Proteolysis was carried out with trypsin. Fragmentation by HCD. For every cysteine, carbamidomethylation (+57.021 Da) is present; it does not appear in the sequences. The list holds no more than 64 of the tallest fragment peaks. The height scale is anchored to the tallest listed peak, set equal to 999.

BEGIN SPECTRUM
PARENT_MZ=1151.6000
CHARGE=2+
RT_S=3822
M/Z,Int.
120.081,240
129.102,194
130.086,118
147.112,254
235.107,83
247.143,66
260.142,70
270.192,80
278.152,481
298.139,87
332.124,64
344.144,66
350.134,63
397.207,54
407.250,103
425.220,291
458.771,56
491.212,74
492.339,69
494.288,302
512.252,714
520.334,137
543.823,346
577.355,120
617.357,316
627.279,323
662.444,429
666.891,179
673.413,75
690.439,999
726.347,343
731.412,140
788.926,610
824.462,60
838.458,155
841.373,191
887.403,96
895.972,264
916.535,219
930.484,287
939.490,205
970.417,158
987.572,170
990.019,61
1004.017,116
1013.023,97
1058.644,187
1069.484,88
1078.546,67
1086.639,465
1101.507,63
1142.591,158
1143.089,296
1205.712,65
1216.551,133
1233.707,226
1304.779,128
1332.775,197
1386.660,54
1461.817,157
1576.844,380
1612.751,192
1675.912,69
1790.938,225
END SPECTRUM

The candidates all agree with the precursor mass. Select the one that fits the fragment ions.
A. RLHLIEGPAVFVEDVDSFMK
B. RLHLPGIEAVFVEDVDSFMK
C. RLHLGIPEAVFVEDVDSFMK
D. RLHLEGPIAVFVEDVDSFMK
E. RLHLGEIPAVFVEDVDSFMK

C
For the b and y ions, the match counts are 33 for A, 33 for B, 36 for C, 33 for D and 34 for E.

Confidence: 99%
Fragment assignments: b6 (690.439), y4 (512.252), b14++ (788.926), y2 (278.152), b10 (1086.639), a6 (662.444), b14 (1576.844), b10++ (543.823), y6 (726.347), y5 (627.279), b11++ (617.357), prec-NH3++ (1143.089), y3 (425.220), b17-H2O++ (930.484), b16++ (895.972), y1 (147.112), immonium F (120.081), b11 (1233.707), b16 (1790.938), b8 (916.535), b17++ (939.490), b12 (1332.775), y1-H2O (129.102), y14 (1612.751), y7 (841.373), a10 (1058.644), b12++ (666.891), b9 (987.572), y8 (970.417), prec-H2O++ (1142.591), b13 (1461.817), b15++ (838.458), b13++ (731.412), b4 (520.334), y10 (1216.551), a12 (1304.779), b5 (577.355), y1-NH3 (130.086), b18-H2O++ (1004.017), b3 (407.250), b18++ (1013.023), y9 (1069.484), PEA internal (298.139), SF internal (235.107), b2 (270.192), b6-NH3 (673.413), FVED internal (491.212), y2-H2O (260.142), b15 (1675.912), a4 (492.339), b19++ (1078.546), VED internal (344.144), VF internal (247.143), a11 (1205.712), DSF-H2O internal (332.124), DSF internal (350.134), y12 (1386.660), GIPE internal (397.207)